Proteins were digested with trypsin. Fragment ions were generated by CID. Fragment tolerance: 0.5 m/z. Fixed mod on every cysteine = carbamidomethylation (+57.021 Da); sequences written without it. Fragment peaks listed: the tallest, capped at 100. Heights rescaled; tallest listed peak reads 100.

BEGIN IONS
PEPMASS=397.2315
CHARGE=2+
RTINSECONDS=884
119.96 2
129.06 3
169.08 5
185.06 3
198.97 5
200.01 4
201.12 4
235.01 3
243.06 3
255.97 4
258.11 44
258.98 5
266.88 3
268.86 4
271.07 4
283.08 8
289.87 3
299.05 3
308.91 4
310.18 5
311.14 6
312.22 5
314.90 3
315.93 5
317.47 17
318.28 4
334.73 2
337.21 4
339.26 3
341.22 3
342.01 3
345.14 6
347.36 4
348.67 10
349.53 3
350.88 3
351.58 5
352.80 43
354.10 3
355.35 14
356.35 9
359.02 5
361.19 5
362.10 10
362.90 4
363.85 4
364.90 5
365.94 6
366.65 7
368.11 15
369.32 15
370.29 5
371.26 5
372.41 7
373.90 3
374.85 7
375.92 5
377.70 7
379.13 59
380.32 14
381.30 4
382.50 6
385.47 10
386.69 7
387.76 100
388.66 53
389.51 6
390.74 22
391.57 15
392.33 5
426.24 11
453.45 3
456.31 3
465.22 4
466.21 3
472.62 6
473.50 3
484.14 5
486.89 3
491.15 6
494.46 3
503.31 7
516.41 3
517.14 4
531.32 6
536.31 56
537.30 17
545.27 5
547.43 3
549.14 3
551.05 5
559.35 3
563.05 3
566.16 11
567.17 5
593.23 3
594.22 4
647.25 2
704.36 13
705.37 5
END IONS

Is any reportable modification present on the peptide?
No reportable modification.

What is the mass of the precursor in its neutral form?
With 1.00728 as the proton mass, (m/z − 1.00728) × 2 = 792.448 Da.

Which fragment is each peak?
{"258.11": "y3", "426.24": "y5", "368.11": "b4", "465.22": "b5", "536.31": "b6", "704.36": "b8", "352.80": "b8++", "387.76": "p-H2O++", "537.30": "b6 isotope", "705.37": "b8 isotope"}

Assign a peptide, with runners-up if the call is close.
KAPAPAPAA
ID confidence: probable, 95%
Also possible: none close

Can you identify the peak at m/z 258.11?
It is y3 at m/z 258.11: the last 3 residues (PAA), charge 1+.

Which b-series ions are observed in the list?
b4, b5, b6 and b8.

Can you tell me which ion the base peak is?
m/z 387.76 represents p-H2O++, namely the whole peptide after loss of water.

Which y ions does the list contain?
y3 and y5.